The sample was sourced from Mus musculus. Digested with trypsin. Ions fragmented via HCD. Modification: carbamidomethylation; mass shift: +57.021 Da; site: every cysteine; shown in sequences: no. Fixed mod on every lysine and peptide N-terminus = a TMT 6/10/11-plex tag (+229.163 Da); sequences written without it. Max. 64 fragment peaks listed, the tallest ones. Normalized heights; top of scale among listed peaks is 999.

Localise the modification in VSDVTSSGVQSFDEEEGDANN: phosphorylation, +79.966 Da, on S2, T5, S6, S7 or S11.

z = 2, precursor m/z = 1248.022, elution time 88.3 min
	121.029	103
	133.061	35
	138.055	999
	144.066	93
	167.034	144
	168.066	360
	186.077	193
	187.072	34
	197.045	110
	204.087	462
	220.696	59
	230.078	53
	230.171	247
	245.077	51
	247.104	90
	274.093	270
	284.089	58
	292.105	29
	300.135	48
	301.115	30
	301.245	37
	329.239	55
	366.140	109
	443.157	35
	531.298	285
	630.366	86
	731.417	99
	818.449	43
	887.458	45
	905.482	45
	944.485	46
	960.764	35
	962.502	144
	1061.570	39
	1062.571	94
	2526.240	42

The evidence from b7 at 905.482, b8 at 962.502 and b9 at 1061.570 fits S11 and not S7. The fragment evidence, b6 at 818.449, b7 at 905.482 and b8 at 962.502, agrees with S11 but not with S6. The ion evidence from b5 at 731.417, b7 at 905.482 and b8 at 962.502 matches a modified S11 and not a modification on T5. Modified at S11: VSDVTSSGVQS[Phospho]FDEEEGDANN.

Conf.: near certain
Assigned peaks: 133.06 is y1 | 230.08 is y2-NH3 | 230.17 is whole tag | 247.10 is y2 | 301.12 is y3-NH3 | 301.25 is a1 | 329.24 is b1 | 531.30 is b3 | 630.37 is b4 | 731.42 is b5 | 818.45 is b6 | 905.48 is b7 | 944.49 is b8-H2O | 962.50 is b8 | 1061.57 is b9